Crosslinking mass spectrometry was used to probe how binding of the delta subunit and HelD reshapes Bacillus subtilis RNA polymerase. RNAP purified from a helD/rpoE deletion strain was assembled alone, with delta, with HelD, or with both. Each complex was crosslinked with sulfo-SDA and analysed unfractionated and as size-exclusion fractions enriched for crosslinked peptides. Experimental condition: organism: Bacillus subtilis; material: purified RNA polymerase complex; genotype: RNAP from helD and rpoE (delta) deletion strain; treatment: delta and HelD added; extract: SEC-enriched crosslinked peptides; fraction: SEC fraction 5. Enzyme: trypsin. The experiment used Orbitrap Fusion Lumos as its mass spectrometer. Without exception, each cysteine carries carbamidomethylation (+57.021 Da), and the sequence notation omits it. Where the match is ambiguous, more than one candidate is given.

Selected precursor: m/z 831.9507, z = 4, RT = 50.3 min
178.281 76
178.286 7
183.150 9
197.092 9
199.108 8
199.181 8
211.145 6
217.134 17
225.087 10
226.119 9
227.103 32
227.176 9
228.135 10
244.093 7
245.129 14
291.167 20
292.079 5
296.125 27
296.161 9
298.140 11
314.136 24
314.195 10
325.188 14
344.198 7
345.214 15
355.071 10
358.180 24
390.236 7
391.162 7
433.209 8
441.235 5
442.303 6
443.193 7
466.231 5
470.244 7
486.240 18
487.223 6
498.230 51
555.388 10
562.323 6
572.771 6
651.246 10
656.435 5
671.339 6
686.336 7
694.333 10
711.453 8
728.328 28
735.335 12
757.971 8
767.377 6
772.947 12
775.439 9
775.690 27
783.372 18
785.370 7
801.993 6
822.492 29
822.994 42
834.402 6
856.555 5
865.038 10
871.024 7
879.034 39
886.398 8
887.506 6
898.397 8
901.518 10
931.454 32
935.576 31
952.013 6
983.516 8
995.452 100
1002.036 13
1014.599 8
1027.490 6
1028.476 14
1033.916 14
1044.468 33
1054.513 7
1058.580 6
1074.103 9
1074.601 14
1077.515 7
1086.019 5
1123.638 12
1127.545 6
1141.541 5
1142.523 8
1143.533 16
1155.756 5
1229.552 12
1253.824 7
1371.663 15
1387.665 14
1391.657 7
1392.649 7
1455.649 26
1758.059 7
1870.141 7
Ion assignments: y3 +PTK = 345.214; y6 +M[Oxidation]NE = 735.335; y7 +Y = 898.397; y8 +P = 995.452; y8++ = 498.230; y9 +F = 1142.523; y10 +S = 1229.552; y12 +PE = 1455.649; y12++ = 728.328; y18++ = 1086.019; b4 = 442.303; b5 +I = 555.388; b6 +T = 656.435; b8 +TV = 856.555; b12 = 1253.824; b14++ +FN = 757.971; b15++ +E = 822.492; b16++ +I = 879.034; b17 +L = 1870.141; b17++ = 935.576; y6-CH4SO = 671.339; y7-CH4SO = 834.402; y8-CH4SO = 931.454; y8-CH4SO++ = 466.231; y12-CH4SO = 1391.657; y17-H2O++ = 1027.490; y18-NH3++ = 1077.515; b2-NH3 = 199.108; int. PES-H2O = 296.125; int. PES = 314.136; int. FNE = 391.162; int. PYM[Oxidation]NE = 651.246; b15++ 13C = 822.994
Peptide: SKLLITTVGKLVFNEILPESFPYM[Oxidation]NEPTK (near certain)
Mods: oxidation on M24
Theoretical neutral mass: 3323.7727 Da
Error: +0.3 ppm
Bond coverage: 16 of 28
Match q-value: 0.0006